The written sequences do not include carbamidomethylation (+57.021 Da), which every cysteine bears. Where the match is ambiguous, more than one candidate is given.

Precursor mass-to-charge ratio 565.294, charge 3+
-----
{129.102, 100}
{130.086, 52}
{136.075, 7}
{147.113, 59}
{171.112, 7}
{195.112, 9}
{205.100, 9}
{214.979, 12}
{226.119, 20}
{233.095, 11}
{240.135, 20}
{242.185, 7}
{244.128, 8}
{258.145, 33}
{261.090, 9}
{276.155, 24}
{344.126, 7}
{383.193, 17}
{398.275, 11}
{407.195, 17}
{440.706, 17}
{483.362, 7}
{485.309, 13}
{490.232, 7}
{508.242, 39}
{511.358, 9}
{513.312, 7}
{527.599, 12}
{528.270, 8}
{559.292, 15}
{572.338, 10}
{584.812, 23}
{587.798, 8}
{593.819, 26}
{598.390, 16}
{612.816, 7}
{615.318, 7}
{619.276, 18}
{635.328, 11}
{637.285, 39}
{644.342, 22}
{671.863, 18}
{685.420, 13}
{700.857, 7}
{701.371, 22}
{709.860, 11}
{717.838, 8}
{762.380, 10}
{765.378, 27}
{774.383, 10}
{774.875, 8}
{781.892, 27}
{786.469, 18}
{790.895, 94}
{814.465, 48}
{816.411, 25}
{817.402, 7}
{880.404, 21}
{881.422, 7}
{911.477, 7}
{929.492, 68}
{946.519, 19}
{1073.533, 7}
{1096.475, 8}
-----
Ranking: {"DALTAEKSKIETEMK": "65%", "DALTAEKSKIETMEK": "25%"}
The peaks leave doubt about the order of one residue pair.
Observed mass: 1692.860 Da
Assigned peaks, assuming the first:
-----
{129.102, 100} y1-H2O
{130.086, 52} y1-NH3
{136.075, 7} ?
{147.113, 59} y1
{171.112, 7} ?
{195.112, 9} ?
{205.100, 9} ?
{214.979, 12} ?
{226.119, 20} ?
{233.095, 11} ?
{240.135, 20} ?
{242.185, 7} ?
{244.128, 8} ?
{258.145, 33} ?
{261.090, 9} ?
{276.155, 24} ?
{344.126, 7} ?
{383.193, 17} b4-H2O
{398.275, 11} ?
{407.195, 17} y3
{440.706, 17} ?
{483.362, 7} ?
{485.309, 13} ?
{490.232, 7} y4-H2O
{508.242, 39} y4
{511.358, 9} ?
{513.312, 7} ?
{527.599, 12} ?
{528.270, 8} ?
{559.292, 15} precursor-H2O+++
{572.338, 10} ?
{584.812, 23} b11-H2O++
{587.798, 8} ?
{593.819, 26} b11++
{598.390, 16} ?
{612.816, 7} ?
{615.318, 7} ?
{619.276, 18} y5-H2O
{635.328, 11} ?
{637.285, 39} y5
{644.342, 22} b12++
{671.863, 18} ?
{685.420, 13} ?
{700.857, 7} ?
{701.371, 22} ?
{709.860, 11} ?
{717.838, 8} ?
{762.380, 10} ?
{765.378, 27} b14-H2O++
{774.383, 10} b14++
{774.875, 8} ?
{781.892, 27} ?
{786.469, 18} ?
{790.895, 94} ?
{814.465, 48} ?
{816.411, 25} b8
{817.402, 7} ?
{880.404, 21} ?
{881.422, 7} ?
{911.477, 7} ?
{929.492, 68} ?
{946.519, 19} ?
{1073.533, 7} ?
{1096.475, 8} ?
-----

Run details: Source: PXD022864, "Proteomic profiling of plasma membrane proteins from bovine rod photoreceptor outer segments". The study's record names Bos taurus and Mus musculus. Experimental condition: material: retina serial section; section number: 5. Proteolysis was carried out with trypsin. MS/MS on Q Exactive HF, fragmentation by HCD.